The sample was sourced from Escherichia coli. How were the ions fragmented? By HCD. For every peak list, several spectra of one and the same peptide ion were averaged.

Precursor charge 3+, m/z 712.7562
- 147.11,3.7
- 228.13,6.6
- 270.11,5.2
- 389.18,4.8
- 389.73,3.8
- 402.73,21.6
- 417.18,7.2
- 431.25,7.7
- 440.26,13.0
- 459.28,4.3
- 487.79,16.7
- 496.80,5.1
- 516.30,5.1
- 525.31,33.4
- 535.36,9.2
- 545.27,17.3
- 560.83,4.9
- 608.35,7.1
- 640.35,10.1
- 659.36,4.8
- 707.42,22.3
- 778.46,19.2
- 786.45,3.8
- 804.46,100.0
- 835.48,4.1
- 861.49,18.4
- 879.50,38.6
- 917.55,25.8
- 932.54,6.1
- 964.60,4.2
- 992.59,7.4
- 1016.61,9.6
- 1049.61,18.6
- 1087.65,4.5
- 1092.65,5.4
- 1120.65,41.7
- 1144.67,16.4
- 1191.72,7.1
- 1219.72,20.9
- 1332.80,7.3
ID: Q[Gln->pyro-Glu]GLRVAVATIGAVLPGDFKIK, probability 0.99
Modified residues: cyclisation to pyroglutamate on Q1 | Molecular formula: C99H166N26O26 | Intensity explained: 95% | Species: Escherichia coli
Annotated peaks:
- 147.11,3.7 (y1)
- 228.13,6.6 (GAV internal)
- 270.11,5.2 (PGD internal)
- 389.18,4.8 (none)
- 389.73,3.8 (b8++)
- 402.73,21.6 (y7++)
- 417.18,7.2 (PGDF internal)
- 431.25,7.7 (b9-H2O++)
- 440.26,13.0 (b9++)
- 459.28,4.3 (y8++)
- 487.79,16.7 (b10-H2O++)
- 496.80,5.1 (b10++)
- 516.30,5.1 (b11-H2O++)
- 525.31,33.4 (b11++)
- 535.36,9.2 (y4)
- 545.27,17.3 (PGDFK internal)
- 560.83,4.9 (b12++)
- 608.35,7.1 (b6)
- 640.35,10.1 (none)
- 659.36,4.8 (none)
- 707.42,22.3 (b7)
- 778.46,19.2 (b8)
- 786.45,3.8 (y7-H2O)
- 804.46,100.0 (y7)
- 835.48,4.1 (none)
- 861.49,18.4 (b9-H2O)
- 879.50,38.6 (b9)
- 917.55,25.8 (y8)
- 932.54,6.1 (none)
- 964.60,4.2 (a10)
- 992.59,7.4 (b10)
- 1016.61,9.6 (y9)
- 1049.61,18.6 (b11)
- 1087.65,4.5 (y10)
- 1092.65,5.4 (a12)
- 1120.65,41.7 (b12)
- 1144.67,16.4 (y11)
- 1191.72,7.1 (a13)
- 1219.72,20.9 (b13)
- 1332.80,7.3 (b14)